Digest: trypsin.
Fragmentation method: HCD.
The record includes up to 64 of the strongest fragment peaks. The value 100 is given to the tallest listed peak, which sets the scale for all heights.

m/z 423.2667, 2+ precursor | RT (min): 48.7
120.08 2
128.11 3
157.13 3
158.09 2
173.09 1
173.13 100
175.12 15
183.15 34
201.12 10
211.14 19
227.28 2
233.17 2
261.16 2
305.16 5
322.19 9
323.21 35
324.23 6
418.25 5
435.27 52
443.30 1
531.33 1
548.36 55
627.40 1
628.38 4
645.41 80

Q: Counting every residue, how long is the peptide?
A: It has 7 residues.

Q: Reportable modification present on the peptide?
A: None to report.

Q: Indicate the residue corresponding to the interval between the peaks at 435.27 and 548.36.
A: The observed gap, 113.09, agrees with the residue mass of leucine or isoleucine (L/I), 113.08.

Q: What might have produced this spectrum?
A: SLPLLFR
Reliability: 0.99

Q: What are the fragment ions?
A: imm F = 120.08, y1-NH3+ = 158.09, a2+ = 173.13, y1+ = 175.12, LP-CO internal = 183.15, b2+ = 201.12, LP internal = 211.14, LF-CO internal = 233.17, LF internal = 261.16, y2-NH3+ = 305.16, y2+ = 322.19, y5++ = 323.21, LPL internal = 324.23, y3-NH3+ = 418.25, y3+ = 435.27, y4-NH3+ = 531.33, y4+ = 548.36, y5-NH3+ = 628.38, y5+ = 645.41

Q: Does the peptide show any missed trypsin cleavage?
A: Missed sites: 0.

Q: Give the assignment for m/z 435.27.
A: Peak at m/z 435.27, assigned y3+: the last 3 residues (LFR), charge 1+.

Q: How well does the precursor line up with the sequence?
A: Theoretical m/z 423.2658; mass error +2.1 ppm.